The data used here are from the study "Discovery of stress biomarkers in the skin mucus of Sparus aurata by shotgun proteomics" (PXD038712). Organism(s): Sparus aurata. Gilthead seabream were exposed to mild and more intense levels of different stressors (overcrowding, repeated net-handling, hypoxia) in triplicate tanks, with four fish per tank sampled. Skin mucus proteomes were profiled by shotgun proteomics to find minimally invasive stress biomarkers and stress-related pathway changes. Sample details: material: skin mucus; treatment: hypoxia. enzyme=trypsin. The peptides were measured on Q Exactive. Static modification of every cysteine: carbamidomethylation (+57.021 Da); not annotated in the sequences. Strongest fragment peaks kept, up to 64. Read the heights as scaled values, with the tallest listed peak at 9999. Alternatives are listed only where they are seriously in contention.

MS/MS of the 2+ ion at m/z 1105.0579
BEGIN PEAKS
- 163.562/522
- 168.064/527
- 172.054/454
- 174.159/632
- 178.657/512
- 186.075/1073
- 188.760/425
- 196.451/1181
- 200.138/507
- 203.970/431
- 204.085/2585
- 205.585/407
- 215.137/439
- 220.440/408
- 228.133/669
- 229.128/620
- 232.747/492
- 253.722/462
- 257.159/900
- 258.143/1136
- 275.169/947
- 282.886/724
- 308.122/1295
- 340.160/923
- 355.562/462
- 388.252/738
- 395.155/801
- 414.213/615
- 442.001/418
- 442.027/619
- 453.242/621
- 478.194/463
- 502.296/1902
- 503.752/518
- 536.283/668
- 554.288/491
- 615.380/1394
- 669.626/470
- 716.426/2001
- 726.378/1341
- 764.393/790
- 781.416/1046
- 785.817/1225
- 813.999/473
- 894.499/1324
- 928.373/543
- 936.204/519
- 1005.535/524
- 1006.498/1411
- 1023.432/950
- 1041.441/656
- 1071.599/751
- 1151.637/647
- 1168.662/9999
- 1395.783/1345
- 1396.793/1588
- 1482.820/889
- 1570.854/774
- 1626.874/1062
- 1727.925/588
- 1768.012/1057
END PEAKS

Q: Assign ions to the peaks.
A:
int. LN-CO	200.138
int. IT	215.137
int. LN	228.133
y2-H2O	257.159
y2-NH3	258.143
y2	275.169
b3	308.122
int. PGGQ	340.160
y3	388.252
b4	395.155
int. PGGQI	453.242
y4	502.296
int. PGGQIT	554.288
y5	615.380
y6	716.426
b12-H2O	1023.432
b12	1041.441
y10	1071.599
y11-NH3	1151.637
y11	1168.662
y14	1395.783
y14 13C	1396.793
y15	1482.820
y17	1626.874
y18	1727.925

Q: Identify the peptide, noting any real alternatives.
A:
#1 SGYSSTGSSGGLPGGQITLNIQK: 99%

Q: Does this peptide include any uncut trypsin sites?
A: None present.

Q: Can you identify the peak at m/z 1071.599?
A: Peak at m/z 1071.599, assigned y10: the last 10 residues (GGQITLNIQK), charge 1+.

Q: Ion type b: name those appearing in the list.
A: b3, b4 and b12.